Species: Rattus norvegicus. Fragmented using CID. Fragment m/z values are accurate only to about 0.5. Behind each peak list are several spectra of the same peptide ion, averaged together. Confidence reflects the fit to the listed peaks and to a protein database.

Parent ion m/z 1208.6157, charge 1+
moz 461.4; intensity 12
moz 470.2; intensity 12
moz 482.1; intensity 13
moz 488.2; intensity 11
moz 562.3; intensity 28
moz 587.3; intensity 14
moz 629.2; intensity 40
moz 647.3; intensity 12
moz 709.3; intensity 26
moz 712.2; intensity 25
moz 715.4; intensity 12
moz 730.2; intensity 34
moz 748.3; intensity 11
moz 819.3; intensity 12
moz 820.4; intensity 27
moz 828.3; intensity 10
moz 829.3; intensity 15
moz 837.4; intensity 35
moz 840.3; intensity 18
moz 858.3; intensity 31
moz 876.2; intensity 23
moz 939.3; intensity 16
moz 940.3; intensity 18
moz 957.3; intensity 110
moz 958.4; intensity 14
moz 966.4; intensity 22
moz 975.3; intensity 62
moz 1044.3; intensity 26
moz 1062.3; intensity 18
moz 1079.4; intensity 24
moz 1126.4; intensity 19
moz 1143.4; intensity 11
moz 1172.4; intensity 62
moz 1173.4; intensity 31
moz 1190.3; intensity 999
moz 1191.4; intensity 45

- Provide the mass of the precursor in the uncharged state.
  1207.608 Da [(m/z − 1.00728) × 1].

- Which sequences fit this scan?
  {"ELEQFTQVSK": 0.99}

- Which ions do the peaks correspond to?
  562.3 → y(5)
629.2 → b(5)-H2O
709.3 → y(6)
730.2 → b(6)-H2O
837.4 → y(7)
858.3 → b(7)-H2O
957.3 → b(8)-H2O
958.4 → b(8)-H2O 13C
966.4 → y(8)
1044.3 → b(9)-H2O
1190.3 → p-H2O